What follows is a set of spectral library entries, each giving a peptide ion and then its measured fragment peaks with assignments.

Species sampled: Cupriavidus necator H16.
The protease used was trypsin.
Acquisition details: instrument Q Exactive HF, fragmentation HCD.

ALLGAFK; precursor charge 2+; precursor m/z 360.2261
<pre>
70.066;2%
72.082;3%
84.081;5% imm(K-NH3)
86.097;62% imm(L/I)
87.045;1%
120.081;15% imm(F)
123.117;1%
129.102;63% y1-H2O+
132.102;2%
136.076;1%
147.113;2% y1+
157.134;100% a2+
175.119;4%
185.081;1%
185.129;25% b2+
202.108;1%
243.171;2%
256.166;1%
260.197;18%
276.135;3% internal GAF
276.171;11% y2-H2O+
333.192;2%
342.018;1%
386.219;1%
404.230;3% y4-H2O+
407.266;3%
422.240;4% y4+
464.287;5%
517.314;2%
535.324;21% y5+
</pre>
ID confidence: 95%

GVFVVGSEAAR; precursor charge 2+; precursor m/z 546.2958
<pre>
84.045;2% imm(E-H2O)
84.081;3%
86.097;38%
102.055;2% imm(E)
110.071;2%
120.081;82% imm(F)
129.102;26% a2+
130.087;2%
136.076;3%
142.123;3%
143.118;2%
147.113;4%
157.097;12% b2+
158.093;1% y1-NH3+
171.149;3% internal VV-CO
175.119;9% y1+
187.071;2%
187.144;9%
197.128;2%
199.144;2% internal VV
211.144;3%
215.139;5%
219.149;32% internal VF-CO
221.129;4%
228.134;2%
246.156;2% y2+
247.144;19% internal VF
256.166;3% internal VVG
259.144;13%
275.207;4%
301.192;1%
304.197;6%
305.169;9%
317.193;7% y3+
327.238;1%
345.182;2% y7++
346.212;2% internal VFV
358.213;3%
375.239;13% a4+
403.234;22% b4+
446.237;3% y4+
457.281;2%
474.308;2% a5+
502.301;2% b5+
504.278;2%
533.268;11% y5+
537.290;3% prec-H2O++
572.279;2% y6-H2O+
573.264;2% y6-NH3+
590.289;89% y6+
653.825;2%
671.349;2% y7-H2O+
688.399;3%
689.357;100% y7+
693.384;3%
693.884;4%
761.395;3%
788.426;31% y8+
874.464;4%
935.493;13% y9+
</pre>
ID confidence: 99%

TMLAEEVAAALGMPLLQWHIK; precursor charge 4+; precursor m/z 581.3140
<pre>
161.074;5%
171.113;5% internal VA
183.149;12% internal PL-CO
185.128;10% internal LA
201.087;9% internal AE
205.101;28% a2+
209.387;4%
211.144;13% internal PL
214.119;12% internal AAA
233.095;18% b2+
242.150;24% internal LQ
259.093;5% internal EE
260.197;7% y2+
286.122;4% internal GMP
297.192;9%
313.187;8% internal VAAA
314.170;3% internal LAE
324.228;4% internal PLL
330.129;9% internal AEE
331.145;3%
346.179;8% b3+
368.229;8%
373.191;4% internal ALGM
384.223;4%
387.688;4%
397.256;12% y3+
399.207;6% b4-H2O+
417.215;5% b4+
423.208;6%
429.197;3% internal AEEV
443.214;4% internal LAEE
444.228;4%
452.286;4% internal PLLQ
515.262;3%
517.811;78% y8++
528.249;6% b5-H2O+
546.259;8% b5+
583.334;23% y4+
611.841;13% y10++
634.403;7%
657.291;10% b6-H2O+
668.384;10% y11++
675.302;25% b6+
678.372;4%
694.367;3% y5-NH3+
703.902;5% y12++
711.394;17% y5+
739.420;3% y13++
739.921;3% y13++ isotope
747.489;13%
756.356;6% b7-H2O+
774.370;14% b7+
775.435;9%
824.478;25% y6+
827.393;5% b8-H2O+
845.407;9% b8+
846.556;8%
888.509;11%
916.445;5% b9+
937.561;12% y7+
1034.615;100% y8+
1076.570;4%
1165.655;5% y9+
1222.677;20% y10+
</pre>
ID confidence: 99%

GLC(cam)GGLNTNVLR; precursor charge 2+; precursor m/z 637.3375
<pre>
116.017;3%
120.081;29%
127.050;6%
129.103;3%
133.043;88% imm(C(cam))
143.118;50% a2+
171.113;19% b2+
175.119;20% y1+
188.140;5%
190.064;3% internal C(cam)G-CO
217.098;5%
218.060;14% internal C(cam)G
235.108;7%
240.135;4%
261.156;4%
263.103;9%
275.081;30% internal C(cam)GG
287.099;3%
288.203;16% y2+
292.107;3%
297.156;5%
303.149;4% a3+
320.125;3%
331.143;14% b3+
332.102;3%
343.144;3%
358.135;3%
358.172;3%
360.170;9% a4+
371.136;3%
375.199;11%
387.272;6% y3+
388.165;8% b4+
417.192;4% a5+
442.174;3%
445.186;4% b5+
460.182;3%
488.283;10%
501.314;14% y4+
505.203;3%
530.276;5%
534.768;4%
535.262;5%
543.281;12% y10-H2O++
543.776;12% y10-NH3++
552.285;19% y10++
559.215;3%
601.367;14%
602.362;23% y5+
698.397;3% y6-H2O+
699.379;6% y6-NH3+
700.437;11%
703.362;3%
716.405;56% y6+
771.473;13%
829.489;20% y7+
842.510;7%
869.487;3% y8-NH3+
886.511;37% y8+
926.510;5% y9-NH3+
943.533;100% y9+
1013.573;9%
1103.563;33% y10+
1128.603;5%
</pre>
ID confidence: 99%